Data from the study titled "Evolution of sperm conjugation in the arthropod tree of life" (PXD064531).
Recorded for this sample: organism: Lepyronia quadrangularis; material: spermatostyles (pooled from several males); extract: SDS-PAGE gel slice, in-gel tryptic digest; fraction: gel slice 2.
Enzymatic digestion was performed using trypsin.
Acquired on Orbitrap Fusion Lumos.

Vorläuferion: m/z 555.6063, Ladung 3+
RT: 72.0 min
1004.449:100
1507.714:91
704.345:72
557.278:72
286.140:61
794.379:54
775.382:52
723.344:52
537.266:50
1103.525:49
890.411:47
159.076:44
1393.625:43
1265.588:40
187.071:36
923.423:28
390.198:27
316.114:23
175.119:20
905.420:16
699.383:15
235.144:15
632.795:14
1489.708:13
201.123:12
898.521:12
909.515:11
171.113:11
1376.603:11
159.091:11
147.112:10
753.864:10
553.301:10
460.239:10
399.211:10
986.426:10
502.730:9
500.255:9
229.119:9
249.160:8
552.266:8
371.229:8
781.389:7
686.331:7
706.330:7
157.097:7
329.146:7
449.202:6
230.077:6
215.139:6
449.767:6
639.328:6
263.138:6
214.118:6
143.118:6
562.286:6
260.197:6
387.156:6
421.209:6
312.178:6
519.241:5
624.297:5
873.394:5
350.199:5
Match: LGDIYVNDAFGTAH[+15.9949]R
Conf.: 65%
Lower-ranked matches: anything else (35%)
Measured neutral mass: 1663.797 Da
Assigned peaks: 143.118 a2, 159.076 GT internal, 171.113 b2, 175.119 y1, 187.071 DA internal, 201.123 DI-28 internal, 214.118 VN internal, 229.119 DI internal, 230.077 ND internal, 235.144 YV-28 internal, 263.138 YV internal, 286.140 b3, 329.146 VND internal, 399.211 y3, 449.202 GDIY internal, 500.255 y4, 502.730 y9(2+), 552.266 y10(2+), 557.278 y5, 562.286 b5, 686.331 y6-18, 704.345 y6, 775.382 y7, 873.394 b8-17, 890.411 b8, 1004.449 y9, 1103.525 y10